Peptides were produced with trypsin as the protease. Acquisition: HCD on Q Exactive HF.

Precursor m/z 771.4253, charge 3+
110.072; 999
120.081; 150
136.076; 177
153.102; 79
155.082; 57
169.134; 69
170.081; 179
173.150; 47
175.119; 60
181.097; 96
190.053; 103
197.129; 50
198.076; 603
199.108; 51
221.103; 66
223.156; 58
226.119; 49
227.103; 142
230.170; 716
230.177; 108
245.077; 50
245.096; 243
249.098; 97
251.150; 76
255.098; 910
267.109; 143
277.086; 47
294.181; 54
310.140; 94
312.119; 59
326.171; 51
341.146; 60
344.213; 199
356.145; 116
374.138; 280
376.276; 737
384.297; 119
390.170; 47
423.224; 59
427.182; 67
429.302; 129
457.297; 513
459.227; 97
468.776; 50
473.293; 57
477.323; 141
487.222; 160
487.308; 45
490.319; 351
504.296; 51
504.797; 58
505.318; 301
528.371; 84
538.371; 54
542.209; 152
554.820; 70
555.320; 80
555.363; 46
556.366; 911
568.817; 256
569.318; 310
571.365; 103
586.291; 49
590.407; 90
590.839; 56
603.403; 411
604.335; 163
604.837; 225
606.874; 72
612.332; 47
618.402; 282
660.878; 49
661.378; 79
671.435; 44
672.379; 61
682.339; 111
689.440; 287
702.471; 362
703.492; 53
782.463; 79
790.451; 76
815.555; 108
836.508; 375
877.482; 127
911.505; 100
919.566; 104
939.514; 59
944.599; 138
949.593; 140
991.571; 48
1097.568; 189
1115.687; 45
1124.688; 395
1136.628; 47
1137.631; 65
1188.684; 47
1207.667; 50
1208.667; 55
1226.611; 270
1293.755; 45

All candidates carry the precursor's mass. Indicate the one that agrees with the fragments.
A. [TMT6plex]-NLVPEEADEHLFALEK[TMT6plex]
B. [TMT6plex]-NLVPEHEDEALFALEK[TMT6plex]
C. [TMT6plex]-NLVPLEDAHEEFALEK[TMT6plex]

A = [TMT6plex]-NLVPEEADEHLFALEK[TMT6plex]. For the b and y ions, the match counts are 14 for A, 11 for B and 8 for C.

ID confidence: near certain
Fragment assignments: 376.276 y1; 505.318 y2; 618.402 y3; 689.440 y4; 836.508 y5; 949.593 y6; 344.213 b1; 457.297 b2; 556.366 b3; 782.463 b5; 911.505 b6; 1097.568 b8; 1226.611 b9; 682.339 b10++; 487.308 y2-H2O; 671.435 y4-H2O; 429.302 a2; 528.371 a3; 326.171 internal VPE; 356.145 internal PEE; 427.182 internal PEEA; 542.209 internal PEEAD; 110.072 imm(H); 120.081 imm(F); 230.170 tag ion